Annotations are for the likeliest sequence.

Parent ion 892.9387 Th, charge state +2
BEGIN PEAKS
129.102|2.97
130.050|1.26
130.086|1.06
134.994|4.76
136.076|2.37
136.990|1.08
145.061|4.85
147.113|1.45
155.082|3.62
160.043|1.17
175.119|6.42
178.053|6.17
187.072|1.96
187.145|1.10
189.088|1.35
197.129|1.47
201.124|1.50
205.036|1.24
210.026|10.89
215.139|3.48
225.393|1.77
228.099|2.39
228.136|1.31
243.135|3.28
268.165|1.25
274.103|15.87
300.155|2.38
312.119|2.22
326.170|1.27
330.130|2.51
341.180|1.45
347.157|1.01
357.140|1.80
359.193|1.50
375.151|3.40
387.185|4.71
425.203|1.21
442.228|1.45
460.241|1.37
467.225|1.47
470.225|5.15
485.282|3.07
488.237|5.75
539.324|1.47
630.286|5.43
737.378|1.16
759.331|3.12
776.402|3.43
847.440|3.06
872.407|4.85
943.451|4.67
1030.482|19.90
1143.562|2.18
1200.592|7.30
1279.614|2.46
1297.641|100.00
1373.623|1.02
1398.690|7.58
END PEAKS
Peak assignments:
175.119  y1 +R
467.225  y3 +YE
630.286  y4 +Y
759.331  y5 +E
872.407  y6 +L
943.451  y7 +A
1030.482  y8 +S
1143.562  y9 +I
1200.592  y10 +G
1297.641  y11 +P
1398.690  y12 +T
145.061  b2 +SG
274.103  b3 +E
387.185  b4 +L
488.237  b5 +T
470.225  b5-H2O
737.378  b8-H2O
359.193  a4
460.241  a5
155.082  int PG
187.072  int GE
187.145  int LT-CO
197.129  int LT-H2O
201.124  int IS
215.139  int LT
243.135  int EL
268.165  int PGI
300.155  int GEL
136.076  Imm-Y
Match: SGELTPGISALEYYER
Probability: 99%
Elemental formula: C79H121N19O28; Precursor mass error: +0.0 ppm; Cleavages seen: 13 of 15; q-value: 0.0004; Stretches of unproven order: S1-G2, Y14-E15

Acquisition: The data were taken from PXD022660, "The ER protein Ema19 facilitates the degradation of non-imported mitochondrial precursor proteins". The study covers Chlamydomonas reinhardtii and Saccharomyces cerevisiae. Sample details: material: cell lysate; medium: full medium with 2% glucose; extract: GFP-Trap co-immunoprecipitation, on-bead tryptic digest. Enzyme used for proteolysis: trypsin. The instrument used was Q Exactive HF. The software merged each recognised isotope cluster into one peak at charge 1.